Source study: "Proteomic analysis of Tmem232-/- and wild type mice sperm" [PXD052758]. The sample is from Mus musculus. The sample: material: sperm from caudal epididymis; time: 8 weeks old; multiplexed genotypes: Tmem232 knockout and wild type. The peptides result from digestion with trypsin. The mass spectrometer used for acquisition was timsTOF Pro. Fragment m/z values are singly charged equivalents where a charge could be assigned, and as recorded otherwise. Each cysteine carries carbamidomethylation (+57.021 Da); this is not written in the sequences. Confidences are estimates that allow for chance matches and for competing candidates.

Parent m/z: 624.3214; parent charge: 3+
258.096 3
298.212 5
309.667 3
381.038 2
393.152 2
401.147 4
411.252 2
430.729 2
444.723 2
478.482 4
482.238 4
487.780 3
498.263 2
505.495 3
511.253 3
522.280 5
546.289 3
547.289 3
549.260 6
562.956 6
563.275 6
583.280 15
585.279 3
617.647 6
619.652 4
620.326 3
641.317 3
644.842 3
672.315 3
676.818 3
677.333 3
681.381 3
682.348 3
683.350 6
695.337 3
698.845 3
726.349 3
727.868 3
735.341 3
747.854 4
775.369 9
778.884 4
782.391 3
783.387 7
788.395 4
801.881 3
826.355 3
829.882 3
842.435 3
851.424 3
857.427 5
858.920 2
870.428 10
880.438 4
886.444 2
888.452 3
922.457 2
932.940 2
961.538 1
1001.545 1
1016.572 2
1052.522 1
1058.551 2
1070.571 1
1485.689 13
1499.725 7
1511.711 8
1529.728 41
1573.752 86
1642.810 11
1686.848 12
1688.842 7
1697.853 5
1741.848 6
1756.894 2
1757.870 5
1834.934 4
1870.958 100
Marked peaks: y4 = 482.238; y5 = 583.280; y6 = 682.348; y7 = 783.387; y8 = 870.428; y15 = 1573.752; y16 = 1686.848; y17 = 1757.870; b3 = 298.212; b8 = 775.369; b9 = 888.452; b10 = 1001.545; b11-H2O = 1070.571; p = 1870.958
Best hit: LALPAAAELLSTVTGYSR with a calcium ion in place of two protons (+37.947 Da) (unlocalised), probability 90%
Precursor neutral mass: 1869.942 Da